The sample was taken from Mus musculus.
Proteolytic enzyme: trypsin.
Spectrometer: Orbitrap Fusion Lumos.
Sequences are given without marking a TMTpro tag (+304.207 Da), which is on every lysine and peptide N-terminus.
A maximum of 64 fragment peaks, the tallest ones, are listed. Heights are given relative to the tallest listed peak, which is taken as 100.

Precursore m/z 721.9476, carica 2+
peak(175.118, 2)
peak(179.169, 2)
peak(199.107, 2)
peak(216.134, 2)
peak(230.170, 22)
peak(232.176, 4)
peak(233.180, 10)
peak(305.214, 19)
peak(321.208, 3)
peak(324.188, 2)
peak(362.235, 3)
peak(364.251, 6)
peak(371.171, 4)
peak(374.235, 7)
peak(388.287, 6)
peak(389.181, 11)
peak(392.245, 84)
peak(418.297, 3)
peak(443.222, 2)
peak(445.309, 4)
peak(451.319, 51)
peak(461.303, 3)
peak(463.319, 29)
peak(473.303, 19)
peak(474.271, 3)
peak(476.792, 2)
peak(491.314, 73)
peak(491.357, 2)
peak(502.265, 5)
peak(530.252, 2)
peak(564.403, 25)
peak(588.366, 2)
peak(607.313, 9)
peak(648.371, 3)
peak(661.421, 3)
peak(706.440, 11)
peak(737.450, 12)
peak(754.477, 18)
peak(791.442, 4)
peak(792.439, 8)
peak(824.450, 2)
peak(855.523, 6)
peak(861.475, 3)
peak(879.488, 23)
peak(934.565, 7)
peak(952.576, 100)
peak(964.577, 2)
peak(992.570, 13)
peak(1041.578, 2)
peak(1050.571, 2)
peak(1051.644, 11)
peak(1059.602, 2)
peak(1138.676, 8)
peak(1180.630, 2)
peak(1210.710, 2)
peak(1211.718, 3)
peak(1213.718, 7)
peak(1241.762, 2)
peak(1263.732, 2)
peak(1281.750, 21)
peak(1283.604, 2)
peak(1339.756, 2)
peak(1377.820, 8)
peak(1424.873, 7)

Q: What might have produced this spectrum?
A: SVPTW(+3.99)LK (prob. 90%)

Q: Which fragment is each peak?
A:
  199.107 internal PT
  305.214 tag ion
  364.251 a1
  371.171 internal PTW(+3.99)-H2O
  389.181 internal PTW(+3.99)
  392.245 b1
  451.319 y1
  463.319 a2
  473.303 b2-H2O
  476.792 y5^2+
  491.314 b2
  502.265 internal PTW(+3.99)L
  564.403 y2
  588.366 b3
  737.450 y3-NH3
  754.477 y3
  855.523 y4
  861.475 b5-H2O
  879.488 b5
  934.565 y5-H2O
  952.576 y5
  964.577 a6
  992.570 b6
  1051.644 y6

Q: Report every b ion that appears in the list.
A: b1, b2, b3, b5 and b6.